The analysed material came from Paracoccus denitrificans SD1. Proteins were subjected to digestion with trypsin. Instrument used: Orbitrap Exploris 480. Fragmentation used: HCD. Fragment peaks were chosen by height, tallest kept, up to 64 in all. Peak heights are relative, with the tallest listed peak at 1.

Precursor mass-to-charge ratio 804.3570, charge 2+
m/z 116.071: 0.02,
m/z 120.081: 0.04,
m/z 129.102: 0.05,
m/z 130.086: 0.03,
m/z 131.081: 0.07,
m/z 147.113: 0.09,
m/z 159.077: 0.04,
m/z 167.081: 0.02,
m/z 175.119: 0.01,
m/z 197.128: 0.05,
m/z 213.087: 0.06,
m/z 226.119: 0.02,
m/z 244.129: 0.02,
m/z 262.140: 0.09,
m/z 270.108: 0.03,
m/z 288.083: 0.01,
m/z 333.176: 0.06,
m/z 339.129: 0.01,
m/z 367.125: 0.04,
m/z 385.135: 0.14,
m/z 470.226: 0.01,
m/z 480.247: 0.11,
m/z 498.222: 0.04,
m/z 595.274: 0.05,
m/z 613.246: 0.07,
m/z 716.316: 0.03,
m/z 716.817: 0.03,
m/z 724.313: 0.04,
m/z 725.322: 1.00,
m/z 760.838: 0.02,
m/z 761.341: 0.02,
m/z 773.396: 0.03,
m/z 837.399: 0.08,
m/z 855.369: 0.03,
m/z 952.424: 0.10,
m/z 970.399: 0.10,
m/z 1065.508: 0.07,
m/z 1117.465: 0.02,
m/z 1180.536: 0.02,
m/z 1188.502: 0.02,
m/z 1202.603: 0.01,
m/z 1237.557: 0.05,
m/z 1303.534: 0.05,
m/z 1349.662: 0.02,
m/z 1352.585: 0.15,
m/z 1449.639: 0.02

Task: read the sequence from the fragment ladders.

With a charge of 2+, the precursor at m/z 804.3570 amounts to 1606.699 Da as a neutral molecule.

Reading from the C-terminal end, the y series starts at water plus a proton (19.018):
y1 147.113: +128.095 = K
y2 262.140: +115.027 = D
y3 333.176: +71.036 = A
y4 480.247: +147.071 = F
y5 595.274: +115.027 = D
y6 724.313: +129.039 = E
y7 837.399: +113.086 = L/I
y8 952.424: +115.025 = D
y9 1065.508: +113.084 = L/I
y10 1180.536: +115.028 = D
y11 1237.557: +57.021 = G
y12 1352.585: +115.028 = possibly D
y13 1449.639: +97.054 = P
The whole peptide (MH+) lies 158.07 above the last y ion, matching a gap, perhaps A + S, or G + T

These singly charged ions give only part of the sequence: <gap 158.07>P<gap 115.028>GDLDLEDFADK. Any L could be I.

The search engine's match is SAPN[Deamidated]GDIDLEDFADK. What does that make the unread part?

SA accounts for the 158.07 gap (calc. 158.069).
N[Deamidated] accounts for the 115.028 gap (calc. 115.027).
The peptide's calculated mass is 1606.700 Da.

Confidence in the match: confident, 99%
Peaks accounted for: 147.113 (y1), 262.140 (y2), 333.176 (y3), 480.247 (y4), 595.274 (y5), 724.313 (y6), 837.399 (y7), 952.424 (y8), 1065.508 (y9), 1180.536 (y10), 1237.557 (y11), 1352.585 (y12), 1449.639 (y13), 725.322 (y13^2+), 760.838 (y14^2+), 159.077 (b2), 129.102 (y1-H2O), 130.086 (y1-NH3), 244.129 (y2-H2O), 716.316 (y13-H2O^2+), 131.081 (a2), 213.087 (int(PN[Deamidated])), 270.108 (int(PN[Deamidated]G)), 288.083 (int(N[Deamidated]GD)), 385.135 (int(PN[Deamidated]GD)), 498.222 (int(PN[Deamidated]GDI)), 613.246 (int(PN[Deamidated]GDID)), 120.081 (Imm-F), 716.817 (y13-H2O^2+ M+1), 761.341 (y14^2+ M+1)